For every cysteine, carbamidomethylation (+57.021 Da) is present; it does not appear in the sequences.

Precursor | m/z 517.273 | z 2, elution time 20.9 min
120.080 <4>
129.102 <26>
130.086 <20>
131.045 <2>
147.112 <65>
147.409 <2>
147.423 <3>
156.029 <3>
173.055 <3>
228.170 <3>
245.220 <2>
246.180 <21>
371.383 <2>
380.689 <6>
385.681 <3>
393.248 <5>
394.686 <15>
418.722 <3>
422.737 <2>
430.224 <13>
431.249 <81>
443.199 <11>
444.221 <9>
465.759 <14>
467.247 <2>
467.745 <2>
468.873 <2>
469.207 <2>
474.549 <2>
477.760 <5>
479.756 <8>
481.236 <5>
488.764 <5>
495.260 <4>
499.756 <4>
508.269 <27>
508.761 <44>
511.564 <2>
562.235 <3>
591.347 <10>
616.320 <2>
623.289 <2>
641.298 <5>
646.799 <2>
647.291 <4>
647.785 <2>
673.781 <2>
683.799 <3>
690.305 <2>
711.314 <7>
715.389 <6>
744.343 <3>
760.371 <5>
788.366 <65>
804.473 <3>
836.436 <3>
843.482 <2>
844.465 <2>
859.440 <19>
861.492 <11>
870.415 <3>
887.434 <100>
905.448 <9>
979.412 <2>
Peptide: GDGGRPTFVK
Chance of being right: 99%
Chemical formula: C45H72N14O14; Matched intensity: 81%
What each peak is: y(1) = 147.112 | y(2) = 246.180 | y(3) = 393.248 | y(5) = 591.347 | y(7) = 804.473 | y(8) = 861.492 | y(8)++ = 431.249 | y(9)++ = 488.764 | b(2) = 173.055 | b(5) = 443.199 | b(7) = 641.298 | b(8) = 788.366 | b(8)++ = 394.686 | b(9) = 887.434 | b(9)++ = 444.221 | y(1)-H2O = 129.102 | y(1)-NH3 = 130.086 | y(2)-H2O = 228.170 | y(8)-H2O = 843.482 | y(8)-NH3 = 844.465 | y(8)-NH3++ = 422.737 | y(9)-H2O++ = 479.756 | b(7)-H2O = 623.289 | b(8)-H2O++ = 385.681 | b(9)-NH3 = 870.415 | a(8) = 760.371 | a(9) = 859.440 | precursor-H2O++ = 508.269 | precursor-NH3++ = 508.761 | imm(F) = 120.080

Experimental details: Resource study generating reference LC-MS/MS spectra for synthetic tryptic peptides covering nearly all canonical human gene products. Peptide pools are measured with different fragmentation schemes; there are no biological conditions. How were the ions fragmented? By HCD. These are synthetic peptides, not a digest.